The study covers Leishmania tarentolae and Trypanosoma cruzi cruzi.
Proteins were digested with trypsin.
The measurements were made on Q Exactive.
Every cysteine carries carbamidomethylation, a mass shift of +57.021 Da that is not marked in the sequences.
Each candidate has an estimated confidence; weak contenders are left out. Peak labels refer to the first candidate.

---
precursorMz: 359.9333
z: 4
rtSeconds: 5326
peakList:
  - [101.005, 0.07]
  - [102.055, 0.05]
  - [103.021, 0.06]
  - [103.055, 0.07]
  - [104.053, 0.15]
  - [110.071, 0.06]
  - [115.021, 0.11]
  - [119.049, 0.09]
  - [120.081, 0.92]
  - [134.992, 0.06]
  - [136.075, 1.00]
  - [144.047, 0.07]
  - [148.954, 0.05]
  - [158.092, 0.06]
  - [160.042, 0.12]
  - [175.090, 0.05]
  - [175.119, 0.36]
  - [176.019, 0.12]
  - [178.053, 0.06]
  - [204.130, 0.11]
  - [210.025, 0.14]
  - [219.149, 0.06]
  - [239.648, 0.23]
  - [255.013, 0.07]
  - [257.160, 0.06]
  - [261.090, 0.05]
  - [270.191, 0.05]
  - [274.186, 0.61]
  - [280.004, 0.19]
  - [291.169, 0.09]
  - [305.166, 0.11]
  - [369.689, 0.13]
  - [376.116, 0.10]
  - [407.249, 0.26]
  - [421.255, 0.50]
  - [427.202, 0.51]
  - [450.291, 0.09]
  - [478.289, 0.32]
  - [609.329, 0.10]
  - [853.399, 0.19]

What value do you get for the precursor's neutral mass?
Computed: 1435.704 Da. Method: (m/z − 1.00728) × 4.

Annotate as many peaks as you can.
136.08 (Y immonium), 120.08 (F immonium), 274.19 (y2+), 427.20 (b7++), 421.26 (y3+), 175.12 (y1+), 478.29 (b4+), 407.25 (b3+), 239.65 (b4++), 853.40 (b7+), 104.05 (M immonium), 369.69 (b6++), 204.13 (b3++), 305.17 (b5++), 609.33 (b5+), 376.12 (int. MED), 450.29 (a4+), 158.09 (y1-NH3+), 110.07 (H immonium), 257.16 (y2-NH3+), 102.06 (E immonium), 261.09 (int. ME), 270.19 (b2+)

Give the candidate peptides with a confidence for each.
RLHAMEDYFVR (prob. 0.99)

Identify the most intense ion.
At m/z 136.075 the ion is Y immonium, which denotes the immonium ion of tyrosine.

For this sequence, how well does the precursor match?
The calculated m/z is 359.9330, so the error is +0.7 ppm.